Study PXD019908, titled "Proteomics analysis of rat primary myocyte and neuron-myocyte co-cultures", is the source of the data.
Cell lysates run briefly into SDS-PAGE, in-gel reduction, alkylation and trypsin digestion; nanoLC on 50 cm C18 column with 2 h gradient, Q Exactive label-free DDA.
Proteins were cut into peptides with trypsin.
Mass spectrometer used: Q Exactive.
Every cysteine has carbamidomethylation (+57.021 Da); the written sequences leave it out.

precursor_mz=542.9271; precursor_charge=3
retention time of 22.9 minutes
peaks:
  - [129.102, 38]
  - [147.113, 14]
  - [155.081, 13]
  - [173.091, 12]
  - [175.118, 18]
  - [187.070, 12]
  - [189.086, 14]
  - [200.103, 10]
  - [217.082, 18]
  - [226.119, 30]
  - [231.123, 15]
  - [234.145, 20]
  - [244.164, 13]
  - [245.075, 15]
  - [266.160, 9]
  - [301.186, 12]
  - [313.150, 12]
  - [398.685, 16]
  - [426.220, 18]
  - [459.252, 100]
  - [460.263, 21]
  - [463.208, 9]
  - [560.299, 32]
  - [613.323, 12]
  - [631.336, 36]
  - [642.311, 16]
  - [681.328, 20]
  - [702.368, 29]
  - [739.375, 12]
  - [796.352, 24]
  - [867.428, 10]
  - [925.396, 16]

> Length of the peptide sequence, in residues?
Residues: 15.

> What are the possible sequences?
KHNETADEAATPQSK [99%]

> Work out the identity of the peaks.
129.102 y1-H2O | 147.113 y1 | 173.091 y3-NH3++ | 187.070 internal AD | 217.082 internal DE-CO | 226.119 internal PQ | 234.145 y2 | 245.075 internal DE | 266.160 b2 | 313.150 internal PQS | 398.685 b7++ | 459.252 y4 | 463.208 b8++ | 560.299 y5 | 613.323 y6-H2O | 631.336 y6 | 681.328 b6 | 702.368 y7 | 796.352 b7 | 925.396 b8

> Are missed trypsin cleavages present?
The sequence shows 1: after K1.

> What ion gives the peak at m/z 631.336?
You are looking at y6 at m/z 631.336, which corresponds to the last 6 residues (ATPQSK), charge 1+.